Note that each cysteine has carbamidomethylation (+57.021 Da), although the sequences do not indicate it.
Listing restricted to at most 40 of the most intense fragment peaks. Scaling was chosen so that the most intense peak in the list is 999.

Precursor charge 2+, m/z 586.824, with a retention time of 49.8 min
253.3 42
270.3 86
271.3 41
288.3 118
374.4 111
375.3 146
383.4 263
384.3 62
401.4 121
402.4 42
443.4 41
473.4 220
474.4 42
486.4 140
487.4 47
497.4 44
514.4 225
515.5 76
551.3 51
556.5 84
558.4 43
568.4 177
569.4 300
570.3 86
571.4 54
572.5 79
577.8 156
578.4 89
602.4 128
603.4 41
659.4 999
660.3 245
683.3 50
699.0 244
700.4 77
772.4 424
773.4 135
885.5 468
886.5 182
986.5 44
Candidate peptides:
1) WTLLGEVQAR 0.99
Elemental formula: C53H85N15O15; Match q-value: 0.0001; Protein match: Pyruvate kinase (CHLRE_02g147900v5, A0A2K3E3L1); Location: 498-507; Neutral mass: 1171.633 Da; Stretches of unproven order: Q8-R10
Identified fragments: 374.4 (y3), 473.4 (y4), 602.4 (y5), 659.4 (y6), 772.4 (y7), 885.5 (y8), 443.4 (y8^2), 986.5 (y9), 288.3 (b2), 401.4 (b3), 514.4 (b4), 700.4 (b6), 270.3 (b2-H2O), 383.4 (b3-H2O), 497.4 (b4-NH3), 486.4 (a4), 577.8 (p-H2O^2), 384.3 (b3-H2O M+1), 402.4 (b3 M+1), 474.4 (y4 M+1), 515.5 (b4 M+1), 603.4 (y5 M+1), 660.3 (y6 M+1), 773.4 (y7 M+1), 886.5 (y8 M+1)

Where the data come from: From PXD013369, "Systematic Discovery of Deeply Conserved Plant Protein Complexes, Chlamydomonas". The sample was sourced from Chlamydomonas reinhardtii. Sample details: run type: fraction series; material: whole cells; fraction: 50. Cleaved with trypsin. Acquired with CID fragmentation. Low-resolution MS/MS; allow 0.5 m/z on fragment masses.